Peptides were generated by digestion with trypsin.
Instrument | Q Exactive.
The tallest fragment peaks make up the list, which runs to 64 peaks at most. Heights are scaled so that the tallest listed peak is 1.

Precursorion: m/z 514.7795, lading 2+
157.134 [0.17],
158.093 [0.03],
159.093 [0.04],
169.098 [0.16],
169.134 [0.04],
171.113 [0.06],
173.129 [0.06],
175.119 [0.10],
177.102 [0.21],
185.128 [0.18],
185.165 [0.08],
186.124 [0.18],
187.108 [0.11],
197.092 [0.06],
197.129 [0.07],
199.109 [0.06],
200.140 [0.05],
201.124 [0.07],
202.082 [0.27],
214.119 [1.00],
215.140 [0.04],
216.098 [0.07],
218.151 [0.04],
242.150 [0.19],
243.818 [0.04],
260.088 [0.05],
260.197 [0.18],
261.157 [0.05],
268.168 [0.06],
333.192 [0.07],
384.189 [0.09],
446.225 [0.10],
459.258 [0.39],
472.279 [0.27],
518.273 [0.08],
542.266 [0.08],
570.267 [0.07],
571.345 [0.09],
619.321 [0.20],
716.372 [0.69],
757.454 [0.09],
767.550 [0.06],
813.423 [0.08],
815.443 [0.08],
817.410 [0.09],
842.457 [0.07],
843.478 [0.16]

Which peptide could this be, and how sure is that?
* VNVPTGQWK [firm, 99%]

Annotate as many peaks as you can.
* 333.19 = y(2)
* 518.27 = y(4)
* 619.32 = y(5)
* 716.37 = y(6)
* 815.44 = y(7)
* 214.12 = b(2)
* 197.09 = b(2)-NH3
* 186.12 = a(2)
* 384.19 = int(PTGQ)
* 570.27 = int(PTGQW)
* 159.09 = imm W

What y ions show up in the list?
y2, y4, y5, y6 and y7.

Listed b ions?
b2.